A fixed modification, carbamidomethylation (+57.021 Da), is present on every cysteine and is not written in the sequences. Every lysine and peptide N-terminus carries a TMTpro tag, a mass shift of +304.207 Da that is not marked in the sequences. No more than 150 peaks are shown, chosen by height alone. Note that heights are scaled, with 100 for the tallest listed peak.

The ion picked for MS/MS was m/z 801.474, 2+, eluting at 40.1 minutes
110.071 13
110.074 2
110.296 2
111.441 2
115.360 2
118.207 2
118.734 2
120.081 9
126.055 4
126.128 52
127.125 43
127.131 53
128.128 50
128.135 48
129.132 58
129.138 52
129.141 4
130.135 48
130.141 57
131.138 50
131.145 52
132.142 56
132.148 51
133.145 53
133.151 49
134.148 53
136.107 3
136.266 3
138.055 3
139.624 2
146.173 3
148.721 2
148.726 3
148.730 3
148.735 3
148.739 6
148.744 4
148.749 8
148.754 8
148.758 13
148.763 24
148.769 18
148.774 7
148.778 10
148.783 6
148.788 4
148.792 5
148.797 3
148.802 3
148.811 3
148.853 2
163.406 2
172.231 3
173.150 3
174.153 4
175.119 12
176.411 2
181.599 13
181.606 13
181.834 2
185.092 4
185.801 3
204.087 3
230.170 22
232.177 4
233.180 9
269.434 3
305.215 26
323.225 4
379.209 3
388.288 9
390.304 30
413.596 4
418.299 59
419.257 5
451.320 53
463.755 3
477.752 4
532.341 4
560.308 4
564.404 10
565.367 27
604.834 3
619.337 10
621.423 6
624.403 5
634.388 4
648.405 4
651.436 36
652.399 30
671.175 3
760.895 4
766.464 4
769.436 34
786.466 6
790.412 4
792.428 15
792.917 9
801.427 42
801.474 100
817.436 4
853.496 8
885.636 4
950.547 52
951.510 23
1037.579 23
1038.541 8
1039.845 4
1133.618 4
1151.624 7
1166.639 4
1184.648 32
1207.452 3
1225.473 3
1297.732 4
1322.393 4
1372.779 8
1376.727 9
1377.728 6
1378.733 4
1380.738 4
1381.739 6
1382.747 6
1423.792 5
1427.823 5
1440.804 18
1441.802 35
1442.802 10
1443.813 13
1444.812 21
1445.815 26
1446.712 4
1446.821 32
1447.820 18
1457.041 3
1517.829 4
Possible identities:
1. IFSPSDSLK - 99%
PTMs: only the fixed ones; Monoisotopic mass: 1600.9322 Da; Species: Mus musculus; Specificity: one end was not made by the enzyme; Order taken from the database: none
Fragment assignments:
parent 2+	801.474
b1	418.299
reporter ion	129.132
reporter ion	130.141
reporter ion	132.142
reporter ion	127.131
reporter ion	133.145
y1	451.320
reporter ion	134.148
y6	950.547
reporter ion	126.128
reporter ion	129.138
reporter ion	131.145
reporter ion	132.148
reporter ion	131.138
reporter ion	128.128
reporter ion	133.151
reporter ion	128.135
reporter ion	130.135
reporter ion	127.125
y3	651.436
y8	1184.648
b3	652.399
a1	390.304
b2	565.367
whole tag	305.215
b6	951.510
y7	1037.579
y2	564.404
immonium F	120.081
b7	1038.541
y5	853.496
b8	1151.624
a3	624.403
reporter ion	129.141
b8-H2O	1133.618
int(SP)	185.092
y8-H2O	1166.639
y4	766.464
b3-H2O	634.388

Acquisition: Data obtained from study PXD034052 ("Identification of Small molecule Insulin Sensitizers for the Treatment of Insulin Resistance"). The sample material stems from Mus musculus. The sample: multiplex: pooled TMTpro-16plex channels of mixed experimental conditions. Protease for the digest: trypsin. The instrument in this experiment was Orbitrap Eclipse; ions were fragmented by HCD.